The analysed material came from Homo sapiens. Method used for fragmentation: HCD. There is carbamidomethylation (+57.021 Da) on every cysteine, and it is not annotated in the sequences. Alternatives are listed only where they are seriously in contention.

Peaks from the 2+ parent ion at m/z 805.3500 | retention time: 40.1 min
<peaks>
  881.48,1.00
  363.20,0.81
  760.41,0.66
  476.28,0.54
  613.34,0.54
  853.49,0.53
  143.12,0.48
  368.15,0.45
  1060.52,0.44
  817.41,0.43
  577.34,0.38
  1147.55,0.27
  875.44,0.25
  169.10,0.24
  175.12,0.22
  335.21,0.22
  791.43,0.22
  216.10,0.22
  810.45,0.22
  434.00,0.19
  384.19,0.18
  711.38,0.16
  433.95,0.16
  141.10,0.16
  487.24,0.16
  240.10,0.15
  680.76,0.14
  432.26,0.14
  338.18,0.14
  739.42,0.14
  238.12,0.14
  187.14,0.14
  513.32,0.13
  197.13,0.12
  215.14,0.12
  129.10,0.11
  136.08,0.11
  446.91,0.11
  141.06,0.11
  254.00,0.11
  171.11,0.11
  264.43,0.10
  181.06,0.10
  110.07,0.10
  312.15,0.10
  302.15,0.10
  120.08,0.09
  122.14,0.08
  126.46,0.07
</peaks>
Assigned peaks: 175.12 -> y1, 363.20 -> y3, 476.28 -> y4, 613.34 -> y5, 760.41 -> y6, 875.44 -> y7, 1060.52 -> y9, 1147.55 -> y10, 338.18 -> internal HLS, 110.07 -> immonium H, 120.08 -> immonium F
Leading candidate: EGEM(+15.99)SGQDFHLSTR
Reliability: 99%
Theoretical neutral mass: 1608.6838 Da
Mass error: +1.0 ppm
Neutral mass: 1608.685 Da